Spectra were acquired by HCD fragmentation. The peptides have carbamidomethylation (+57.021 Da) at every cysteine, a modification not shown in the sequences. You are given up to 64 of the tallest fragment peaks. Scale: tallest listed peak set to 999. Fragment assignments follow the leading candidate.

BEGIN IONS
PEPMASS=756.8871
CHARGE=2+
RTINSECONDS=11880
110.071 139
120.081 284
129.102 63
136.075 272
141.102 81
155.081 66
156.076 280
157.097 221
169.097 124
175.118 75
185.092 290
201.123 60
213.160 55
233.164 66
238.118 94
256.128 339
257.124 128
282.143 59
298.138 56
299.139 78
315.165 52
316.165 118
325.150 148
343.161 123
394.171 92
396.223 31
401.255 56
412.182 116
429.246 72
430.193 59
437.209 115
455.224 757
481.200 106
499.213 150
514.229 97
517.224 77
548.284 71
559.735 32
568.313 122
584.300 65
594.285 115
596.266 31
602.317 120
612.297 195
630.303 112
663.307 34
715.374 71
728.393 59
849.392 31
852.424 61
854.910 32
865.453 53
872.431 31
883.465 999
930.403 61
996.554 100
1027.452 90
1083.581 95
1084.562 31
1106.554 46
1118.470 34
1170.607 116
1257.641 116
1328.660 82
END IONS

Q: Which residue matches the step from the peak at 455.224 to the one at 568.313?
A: Gap of 113.089 observed, consistent with residue mass 113.084 for leucine or isoleucine (L/I).

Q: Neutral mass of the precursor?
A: Neutral mass = 2 × (m/z − 1.00728) = 1511.760 Da.

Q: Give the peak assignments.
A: 156.076 (y1 +H), 257.124 (y2 +T), 455.224 (y4 +PT), 568.313 (y5 +L), 715.374 (y6 +F), 883.465 (y8 +PA), 996.554 (y9 +L), 1083.581 (y10 +S), 1170.607 (y11 +S), 1257.641 (y12 +S), 185.092 (b2 +SP), 256.128 (b3 +A), 343.161 (b4 +S), 430.193 (b5 +S), 517.224 (b6 +S), 630.303 (b7 +L), 437.209 (y4-H2O), 865.453 (y8-H2O), 238.118 (b3-H2O), 325.150 (b4-H2O), 412.182 (b5-H2O), 499.213 (b6-H2O), 612.297 (b7-H2O), 157.097 (a2), 315.165 (a4), 602.317 (a7), 141.102 (internal-PA-CO), 169.097 (internal-PA), 201.123 (internal-SL), 316.165 (internal-PAF), 429.246 (internal-LPAF), 110.071 (imm(H)), 120.081 (imm(F))

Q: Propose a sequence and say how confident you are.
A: SPASSSLPAFLPTTH (0.99)

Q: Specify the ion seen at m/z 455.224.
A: That's y4 at m/z 455.224, in other words the last 4 residues (PTTH), charge 1+.

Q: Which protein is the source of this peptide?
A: Tensin-1 (TNS1, Q9HBL0), residues 938 to 952.

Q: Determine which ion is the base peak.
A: What appears at m/z 883.465 is y8, namely the last 8 residues (PAFLPTTH), charge 1+.

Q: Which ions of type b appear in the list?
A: b2, b3, b4, b5, b6 and b7.